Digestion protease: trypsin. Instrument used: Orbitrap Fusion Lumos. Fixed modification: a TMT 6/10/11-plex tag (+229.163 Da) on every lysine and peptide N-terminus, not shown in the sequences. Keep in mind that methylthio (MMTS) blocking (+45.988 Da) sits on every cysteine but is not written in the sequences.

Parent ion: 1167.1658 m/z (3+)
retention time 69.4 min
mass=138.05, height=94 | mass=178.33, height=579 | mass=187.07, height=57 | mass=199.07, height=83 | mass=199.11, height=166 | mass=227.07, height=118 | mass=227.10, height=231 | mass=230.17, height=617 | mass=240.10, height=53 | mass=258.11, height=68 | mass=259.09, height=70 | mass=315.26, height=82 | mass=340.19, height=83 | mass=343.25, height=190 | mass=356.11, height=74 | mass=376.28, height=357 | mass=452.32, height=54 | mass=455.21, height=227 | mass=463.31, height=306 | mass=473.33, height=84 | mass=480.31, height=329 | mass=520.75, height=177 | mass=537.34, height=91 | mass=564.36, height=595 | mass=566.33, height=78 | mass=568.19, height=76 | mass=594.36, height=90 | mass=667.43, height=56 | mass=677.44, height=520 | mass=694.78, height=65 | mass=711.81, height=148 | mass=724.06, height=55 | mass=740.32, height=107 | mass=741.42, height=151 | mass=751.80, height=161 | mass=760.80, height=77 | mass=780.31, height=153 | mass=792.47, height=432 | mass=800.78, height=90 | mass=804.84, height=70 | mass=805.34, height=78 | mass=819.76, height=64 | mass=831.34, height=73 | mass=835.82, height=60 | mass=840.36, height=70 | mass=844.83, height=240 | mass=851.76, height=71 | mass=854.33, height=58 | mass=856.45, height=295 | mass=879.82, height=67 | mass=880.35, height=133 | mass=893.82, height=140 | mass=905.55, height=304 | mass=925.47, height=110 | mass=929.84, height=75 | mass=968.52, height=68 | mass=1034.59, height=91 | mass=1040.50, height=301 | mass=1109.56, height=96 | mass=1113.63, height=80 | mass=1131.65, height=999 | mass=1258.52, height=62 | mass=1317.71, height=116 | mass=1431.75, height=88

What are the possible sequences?
LHGGFDS(ph)DCS(ph)EDGEALNGEPELDLTSK
Confidence: very high, 99%

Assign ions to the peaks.
376.28  y(1)
463.31  y(2)
564.36  y(3)
677.44  y(4)
792.47  y(5)
905.55  y(6)
1034.59  y(7)
1131.65  y(8)
566.33  y(8) 2+
1317.71  y(10)
1431.75  y(11)
343.25  b(1)
480.31  b(2)
537.34  b(3)
594.36  b(4)
741.42  b(5)
856.45  b(6)
1113.63  y(8)-H2O
925.47  b(7)-H3PO4
1040.50  b(8)-H3PO4
520.75  b(8)-H3PO4 2+
800.78  b(12)-H3PO4 2+
893.82  b(14)-H3PO4 2+
315.26  a(1)
452.32  a(2)
187.07  internal GE
199.11  internal EP-CO
227.10  internal EP
240.10  internal GEA-H2O
258.11  internal GEA
340.19  internal PEL
455.21  internal PELD
230.17  cleaved tag

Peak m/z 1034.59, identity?
The peak at m/z 1034.59 is y(7): the last 7 residues (ELDLTSK), charge 1+.

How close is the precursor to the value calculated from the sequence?
Theory gives m/z 1167.1623; the error is then +3.0 ppm.